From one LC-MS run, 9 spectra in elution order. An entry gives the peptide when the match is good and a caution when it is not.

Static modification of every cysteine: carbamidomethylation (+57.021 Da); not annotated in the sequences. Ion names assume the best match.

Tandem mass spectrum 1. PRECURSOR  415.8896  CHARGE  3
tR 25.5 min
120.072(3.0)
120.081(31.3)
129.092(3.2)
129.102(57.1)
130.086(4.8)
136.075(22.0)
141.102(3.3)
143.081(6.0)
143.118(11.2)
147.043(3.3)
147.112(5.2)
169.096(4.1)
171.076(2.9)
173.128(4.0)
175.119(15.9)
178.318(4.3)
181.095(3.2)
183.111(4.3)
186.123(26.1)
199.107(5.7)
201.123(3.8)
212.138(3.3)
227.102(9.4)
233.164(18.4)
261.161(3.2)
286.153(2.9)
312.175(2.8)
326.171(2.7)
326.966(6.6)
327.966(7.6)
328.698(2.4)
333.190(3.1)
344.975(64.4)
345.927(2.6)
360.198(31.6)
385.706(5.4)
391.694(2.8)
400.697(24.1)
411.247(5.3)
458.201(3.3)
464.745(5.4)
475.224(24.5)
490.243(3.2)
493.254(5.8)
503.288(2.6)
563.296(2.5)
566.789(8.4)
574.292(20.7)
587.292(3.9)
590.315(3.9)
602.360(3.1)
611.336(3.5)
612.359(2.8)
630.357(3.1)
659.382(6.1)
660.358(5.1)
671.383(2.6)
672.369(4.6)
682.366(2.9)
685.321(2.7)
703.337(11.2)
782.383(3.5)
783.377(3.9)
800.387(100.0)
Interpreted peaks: imm F = 120.081, y(1) = 175.119, internal GK = 186.123, internal PE-CO = 199.107, internal PE = 227.102, a(2) = 233.164, b(2) = 261.161, y(2)-NH3 = 286.153, internal PEV = 326.171, internal FGK = 333.190, y(3) = 360.198, y(7)-H2O^2 = 391.694, y(7)^2 = 400.697, y(4)-NH3 = 458.201, y(8)^2 = 464.745, y(4) = 475.224, y(9)^2 = 493.254, y(10)^2 = 566.789, y(5) = 574.292, b(6) = 672.369, y(6)-H2O = 685.321, y(6) = 703.337, y(7)-H2O = 782.383, y(7) = 800.387
Rank 1: LFGKPEVN(deam)GQR [firm]
Chemical formula: C55H88N16O17 | Precursor error: -3.5 ppm | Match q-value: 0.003

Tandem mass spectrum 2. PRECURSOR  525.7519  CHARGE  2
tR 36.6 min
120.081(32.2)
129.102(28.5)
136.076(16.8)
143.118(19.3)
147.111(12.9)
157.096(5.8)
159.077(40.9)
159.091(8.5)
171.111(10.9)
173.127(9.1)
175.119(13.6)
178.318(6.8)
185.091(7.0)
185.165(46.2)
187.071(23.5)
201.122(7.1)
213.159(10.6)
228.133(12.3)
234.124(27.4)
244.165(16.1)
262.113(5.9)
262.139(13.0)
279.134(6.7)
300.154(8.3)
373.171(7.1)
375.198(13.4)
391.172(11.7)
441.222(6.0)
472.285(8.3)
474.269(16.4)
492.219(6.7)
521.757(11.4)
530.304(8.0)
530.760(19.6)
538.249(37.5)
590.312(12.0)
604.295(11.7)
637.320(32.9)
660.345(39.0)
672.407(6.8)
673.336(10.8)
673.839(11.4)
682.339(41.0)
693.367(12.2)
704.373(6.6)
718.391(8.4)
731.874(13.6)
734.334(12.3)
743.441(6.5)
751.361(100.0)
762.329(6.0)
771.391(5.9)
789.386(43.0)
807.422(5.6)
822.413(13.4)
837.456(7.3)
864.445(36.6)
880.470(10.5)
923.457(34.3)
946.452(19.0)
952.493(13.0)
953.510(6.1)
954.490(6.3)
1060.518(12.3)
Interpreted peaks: imm F = 120.081, y(1)-H2O = 129.102, y(1) = 147.111, a(2) = 159.077, b(2) = 187.071, internal IN = 228.133, y(2) = 262.139, b(3) = 300.154, y(3)-H2O = 373.171, internal INVF = 474.269, y(4) = 538.249, y(5) = 637.320, y(6)-NH3 = 734.334, y(6) = 751.361, b(7) = 789.386, y(7) = 864.445
Rank 1: DAINVFEDK [good]
Chemical formula: C46H71N11O17 | Precursor error: -13.0 ppm | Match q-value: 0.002

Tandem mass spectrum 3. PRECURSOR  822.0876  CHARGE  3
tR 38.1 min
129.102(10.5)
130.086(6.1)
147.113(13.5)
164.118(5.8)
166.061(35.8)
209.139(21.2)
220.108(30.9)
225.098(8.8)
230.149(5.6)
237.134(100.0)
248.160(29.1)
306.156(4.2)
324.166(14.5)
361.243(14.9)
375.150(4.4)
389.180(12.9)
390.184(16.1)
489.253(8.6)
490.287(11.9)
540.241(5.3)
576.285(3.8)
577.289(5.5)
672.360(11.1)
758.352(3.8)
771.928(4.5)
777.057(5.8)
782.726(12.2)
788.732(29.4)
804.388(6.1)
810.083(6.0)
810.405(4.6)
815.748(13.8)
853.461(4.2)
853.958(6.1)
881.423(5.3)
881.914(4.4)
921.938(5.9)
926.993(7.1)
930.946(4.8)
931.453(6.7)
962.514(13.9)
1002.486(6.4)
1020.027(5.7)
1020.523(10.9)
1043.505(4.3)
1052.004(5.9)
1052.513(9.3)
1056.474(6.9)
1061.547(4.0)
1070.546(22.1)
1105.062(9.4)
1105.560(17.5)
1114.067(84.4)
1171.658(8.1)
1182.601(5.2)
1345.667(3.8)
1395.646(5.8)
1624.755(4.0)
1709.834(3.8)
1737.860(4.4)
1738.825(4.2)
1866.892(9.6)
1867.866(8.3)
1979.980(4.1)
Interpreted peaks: y(1)-H2O = 129.102, y(1)-NH3 = 130.086, y(1) = 147.113, a(2) = 209.139, internal HS = 225.098, y(2)-H2O = 230.149, b(2) = 237.134, y(2) = 248.160, b(3)-H2O = 306.156, b(3) = 324.166, y(3) = 361.243, internal STDA = 375.150, y(4) = 490.287, b(5) = 540.241, b(7) = 758.352, y(13)^2 = 771.928, y(20)^3 = 788.732, parent-H2O^3 = 815.748, y(14)^2 = 853.461, y(14)^2 isotope = 853.958, b(16)-H2O^2 = 921.938, y(15)^2 = 926.993, b(16)^2 = 930.946, b(16)^2 isotope = 931.453, y(16)^2 = 962.514, y(17)^2 = 1020.027, y(17)^2 isotope = 1020.523, b(18)-NH3^2 = 1043.505, b(18)^2 = 1052.004, b(18)^2 isotope = 1052.513, y(18)-H2O^2 = 1061.547, y(18)^2 = 1070.546, y(19)-H2O^2 = 1105.062, y(19)-NH3^2 = 1105.560, y(19)^2 = 1114.067, y(10) = 1171.658, y(20)^2 = 1182.601
Rank 1: VHSTDAFYSQRPLEQTIELTK as its M+1 isotope [firm]
Chemical formula: C109H171N29O36 | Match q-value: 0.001

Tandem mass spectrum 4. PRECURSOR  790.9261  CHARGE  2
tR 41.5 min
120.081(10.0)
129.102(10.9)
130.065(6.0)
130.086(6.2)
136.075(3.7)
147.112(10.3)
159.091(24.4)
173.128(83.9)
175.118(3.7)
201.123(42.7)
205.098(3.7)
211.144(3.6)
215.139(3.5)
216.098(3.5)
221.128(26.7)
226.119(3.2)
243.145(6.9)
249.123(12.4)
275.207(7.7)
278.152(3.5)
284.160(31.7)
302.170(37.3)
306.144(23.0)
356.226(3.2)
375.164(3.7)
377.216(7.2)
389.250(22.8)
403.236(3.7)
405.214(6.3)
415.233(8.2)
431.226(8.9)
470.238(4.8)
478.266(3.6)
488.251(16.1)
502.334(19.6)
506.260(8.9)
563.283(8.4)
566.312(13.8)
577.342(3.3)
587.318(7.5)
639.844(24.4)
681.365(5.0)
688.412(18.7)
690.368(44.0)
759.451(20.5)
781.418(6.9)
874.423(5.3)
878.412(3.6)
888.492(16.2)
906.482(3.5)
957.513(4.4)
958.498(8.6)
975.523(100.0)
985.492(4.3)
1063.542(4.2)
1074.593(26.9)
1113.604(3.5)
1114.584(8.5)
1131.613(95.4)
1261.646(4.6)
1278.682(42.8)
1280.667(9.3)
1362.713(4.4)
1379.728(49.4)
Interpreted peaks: imm F = 120.081, y(1)-H2O = 129.102, y(1)-NH3 = 130.086, y(1) = 147.112, imm W = 159.091, a(2) = 173.128, b(2) = 201.123, internal FG = 205.098, internal IT = 215.139, internal TF-CO = 221.128, internal NK = 243.145, internal TF = 249.123, y(2) = 275.207, b(3)-H2O = 284.160, b(3) = 302.170, internal TFG = 306.144, internal LNK = 356.226, y(3) = 389.250, internal TFGV = 405.214, b(4)-H2O = 431.226, a(5) = 478.266, b(5)-H2O = 488.251, y(4) = 502.334, b(5) = 506.260, y(10)^2 = 566.312, b(6)-H2O = 587.318, y(11)^2 = 639.844, y(12)-H2O^2 = 681.365, y(5) = 688.412, y(12)^2 = 690.368, y(6) = 759.451, parent-H2O^2 = 781.418, b(9)-H2O = 874.423, y(7) = 888.492, y(8)-H2O = 957.513, y(8)-NH3 = 958.498, y(8) = 975.523, y(9) = 1074.593, y(10)-H2O = 1113.604, y(10)-NH3 = 1114.584, y(10) = 1131.613, y(11)-NH3 = 1261.646, y(11) = 1278.682, y(12)-NH3 = 1362.713, y(12) = 1379.728
Rank 1: SITFGVSEAWLNKK as its M+1 isotope [firm]
Chemical formula: C73H114N18O21 | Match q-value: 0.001

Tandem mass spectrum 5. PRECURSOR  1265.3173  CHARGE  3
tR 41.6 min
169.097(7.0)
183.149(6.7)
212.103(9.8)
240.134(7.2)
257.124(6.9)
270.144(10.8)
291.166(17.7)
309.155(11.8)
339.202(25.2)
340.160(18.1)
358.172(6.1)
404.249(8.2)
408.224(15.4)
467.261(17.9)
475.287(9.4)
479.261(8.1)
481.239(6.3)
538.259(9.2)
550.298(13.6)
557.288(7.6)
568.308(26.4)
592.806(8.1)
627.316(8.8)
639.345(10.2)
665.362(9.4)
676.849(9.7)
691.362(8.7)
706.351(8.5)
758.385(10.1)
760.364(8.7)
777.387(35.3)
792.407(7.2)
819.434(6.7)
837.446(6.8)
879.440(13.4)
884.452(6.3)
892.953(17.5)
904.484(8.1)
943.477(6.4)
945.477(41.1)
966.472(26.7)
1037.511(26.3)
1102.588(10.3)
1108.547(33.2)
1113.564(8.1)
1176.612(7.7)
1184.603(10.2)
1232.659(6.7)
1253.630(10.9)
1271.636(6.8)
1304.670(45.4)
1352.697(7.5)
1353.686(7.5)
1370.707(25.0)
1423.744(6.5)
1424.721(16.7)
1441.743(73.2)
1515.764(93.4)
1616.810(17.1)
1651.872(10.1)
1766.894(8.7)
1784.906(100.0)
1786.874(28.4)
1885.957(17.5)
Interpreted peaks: internal PA = 169.097, b(2) = 212.103, internal PAA = 240.134, internal QQ = 257.124, internal TPA = 270.144, y(3) = 291.166, internal PNP = 309.155, internal PIQ = 339.202, b(3) = 340.160, internal QQT = 358.172, y(4) = 404.249, internal PNPV = 408.224, internal PIQQ = 467.261, y(5) = 475.287, internal PNPVA = 479.261, internal PATPN = 481.239, b(5) = 538.259, internal PNPVAA = 550.298, internal PIQQT = 568.308, internal PIQQTP = 665.362, y(7) = 691.362, b(7) = 706.351, y(16)^2 = 758.385, b(8)-NH3 = 760.364, b(8) = 777.387, y(8) = 792.407, y(9) = 879.440, y(19)^2 = 892.953, y(20)^2 = 943.477, b(10) = 945.477, y(10) = 966.472, y(11) = 1037.511, y(12) = 1108.547, b(12) = 1113.564, y(24)^2 = 1176.612, b(13) = 1184.603, b(14)-H2O = 1253.630, b(14) = 1271.636, y(14) = 1304.670, b(15)-H2O = 1352.697, b(15)-NH3 = 1353.686, b(15) = 1370.707, b(16) = 1441.743, y(16) = 1515.764, y(17) = 1616.810, b(18) = 1651.872, y(19)-H2O = 1766.894, y(19) = 1784.906, y(20) = 1885.957
Rank 1: NPQPTPAAPAPAASVAPIQQTPATPNPVAASSTSEALSGK as its M+1 isotope [firm]
Chemical formula: C164H266N46O57 | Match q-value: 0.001

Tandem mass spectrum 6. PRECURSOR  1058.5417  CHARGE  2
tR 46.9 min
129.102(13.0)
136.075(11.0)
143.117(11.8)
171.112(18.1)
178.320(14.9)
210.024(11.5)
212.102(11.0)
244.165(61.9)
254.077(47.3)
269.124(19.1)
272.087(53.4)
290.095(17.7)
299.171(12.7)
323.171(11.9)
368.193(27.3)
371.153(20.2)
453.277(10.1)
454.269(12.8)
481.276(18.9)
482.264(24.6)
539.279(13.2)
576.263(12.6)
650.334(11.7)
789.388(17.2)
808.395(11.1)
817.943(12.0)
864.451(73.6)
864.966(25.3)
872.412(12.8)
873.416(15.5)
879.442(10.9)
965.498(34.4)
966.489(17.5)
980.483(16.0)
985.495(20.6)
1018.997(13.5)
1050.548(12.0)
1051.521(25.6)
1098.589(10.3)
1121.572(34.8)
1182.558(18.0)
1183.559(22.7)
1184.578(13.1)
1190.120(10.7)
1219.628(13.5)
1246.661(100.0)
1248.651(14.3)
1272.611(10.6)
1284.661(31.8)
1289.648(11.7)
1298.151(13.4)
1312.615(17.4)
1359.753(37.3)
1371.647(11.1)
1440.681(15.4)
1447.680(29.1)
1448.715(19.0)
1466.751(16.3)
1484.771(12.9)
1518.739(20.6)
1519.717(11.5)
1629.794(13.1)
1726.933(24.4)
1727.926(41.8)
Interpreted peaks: y(1)-H2O = 129.102, imm Y = 136.075, y(2) = 244.165, b(3)-H2O = 272.087, b(3) = 290.095, b(4)-H2O = 371.153, internal PVTYD = 576.263, y(16)^2 = 864.451, y(9) = 1050.548, y(11) = 1246.661, y(12) = 1359.753, y(16) = 1727.926
Rank 1: DSSVPN(deam)GVLPVTYDNVTIPK [fair]

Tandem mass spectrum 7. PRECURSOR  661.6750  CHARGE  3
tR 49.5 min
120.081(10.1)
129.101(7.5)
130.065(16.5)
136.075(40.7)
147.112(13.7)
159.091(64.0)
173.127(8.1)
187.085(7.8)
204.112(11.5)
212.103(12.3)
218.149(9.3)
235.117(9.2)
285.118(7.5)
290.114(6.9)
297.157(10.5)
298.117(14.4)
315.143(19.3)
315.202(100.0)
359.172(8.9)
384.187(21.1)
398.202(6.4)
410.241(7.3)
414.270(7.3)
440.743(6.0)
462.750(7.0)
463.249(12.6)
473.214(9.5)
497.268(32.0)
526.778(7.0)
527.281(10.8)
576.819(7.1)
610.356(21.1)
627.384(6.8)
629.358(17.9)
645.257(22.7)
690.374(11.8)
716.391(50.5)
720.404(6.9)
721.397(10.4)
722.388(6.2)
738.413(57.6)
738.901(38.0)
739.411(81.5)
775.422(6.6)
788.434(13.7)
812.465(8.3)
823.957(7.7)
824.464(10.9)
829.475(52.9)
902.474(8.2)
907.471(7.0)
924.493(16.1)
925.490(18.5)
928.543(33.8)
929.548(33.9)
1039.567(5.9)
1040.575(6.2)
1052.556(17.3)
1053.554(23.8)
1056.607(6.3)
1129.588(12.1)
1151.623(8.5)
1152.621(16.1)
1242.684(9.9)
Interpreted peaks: y(1)-H2O = 129.101, imm Y = 136.075, y(1) = 147.112, imm W = 159.091, y(11)^2 = 690.374, y(12)^2 = 738.901, y(6) = 788.434, y(14)^2 = 823.957, y(14)^2 isotope = 824.464, y(7) = 902.474, y(16)-NH3^2 = 925.490, y(9) = 1129.588, y(10) = 1242.684
Rank 1: N(deam)GYAVPHININNLEWVK as its M+1 isotope [good]
Chemical formula: C91H136N24O26

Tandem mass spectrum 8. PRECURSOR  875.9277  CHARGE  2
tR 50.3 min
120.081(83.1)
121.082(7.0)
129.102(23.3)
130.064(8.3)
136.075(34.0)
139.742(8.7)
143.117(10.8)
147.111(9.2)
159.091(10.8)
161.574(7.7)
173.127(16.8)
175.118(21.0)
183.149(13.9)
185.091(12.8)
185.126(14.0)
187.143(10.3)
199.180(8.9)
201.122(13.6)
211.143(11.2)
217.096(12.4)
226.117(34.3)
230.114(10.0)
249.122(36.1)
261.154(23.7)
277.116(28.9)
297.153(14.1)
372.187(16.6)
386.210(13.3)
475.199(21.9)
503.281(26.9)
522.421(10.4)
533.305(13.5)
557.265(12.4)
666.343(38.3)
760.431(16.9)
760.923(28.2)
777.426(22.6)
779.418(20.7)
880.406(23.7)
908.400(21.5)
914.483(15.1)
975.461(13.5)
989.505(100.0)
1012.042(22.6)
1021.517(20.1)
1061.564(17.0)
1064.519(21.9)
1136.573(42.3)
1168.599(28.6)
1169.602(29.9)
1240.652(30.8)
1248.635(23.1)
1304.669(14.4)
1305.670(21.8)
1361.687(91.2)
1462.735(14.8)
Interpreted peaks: imm F = 120.081, imm F isotope = 121.082, y(1)-H2O = 129.102, imm Y = 136.075, y(1) = 147.111, a(2) = 249.122, y(2) = 261.154, b(2) = 277.116, y(3)-H2O = 372.187, y(4) = 503.281, y(5) = 666.343, y(6) = 779.418, y(8) = 1021.517, y(9) = 1168.599, y(9) isotope = 1169.602
Rank 1: EFFSAFNQLYIENK as its M+1 isotope [firm]
Chemical formula: C83H116N18O24 | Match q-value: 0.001

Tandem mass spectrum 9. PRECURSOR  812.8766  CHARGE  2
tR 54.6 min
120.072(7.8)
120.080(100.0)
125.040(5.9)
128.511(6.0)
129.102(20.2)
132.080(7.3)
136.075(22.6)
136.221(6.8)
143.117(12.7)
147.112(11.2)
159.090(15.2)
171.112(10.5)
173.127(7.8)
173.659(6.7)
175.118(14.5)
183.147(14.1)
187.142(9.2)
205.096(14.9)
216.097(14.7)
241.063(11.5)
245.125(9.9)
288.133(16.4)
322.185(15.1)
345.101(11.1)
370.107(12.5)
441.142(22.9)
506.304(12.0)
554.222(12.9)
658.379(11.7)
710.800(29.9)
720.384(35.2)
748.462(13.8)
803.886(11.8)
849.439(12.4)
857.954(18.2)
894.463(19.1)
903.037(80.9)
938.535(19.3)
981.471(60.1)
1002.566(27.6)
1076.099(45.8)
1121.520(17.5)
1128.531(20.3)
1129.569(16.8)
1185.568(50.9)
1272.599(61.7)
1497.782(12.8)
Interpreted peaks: imm F = 120.080, y(1) = 175.118, b(2) = 205.096, y(2) = 322.185, y(4) = 506.304, y(8) = 981.471, y(9) = 1128.531, y(10) = 1185.568, y(11) = 1272.599
Rank 1: FGFSGFSEMQALFR as its M+1 isotope [good]
Chemical formula: C76H106N18O20S | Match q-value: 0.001

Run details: Proteolysis: trypsin. Mass spectrometer LTQ Orbitrap Elite, fragmentation HCD.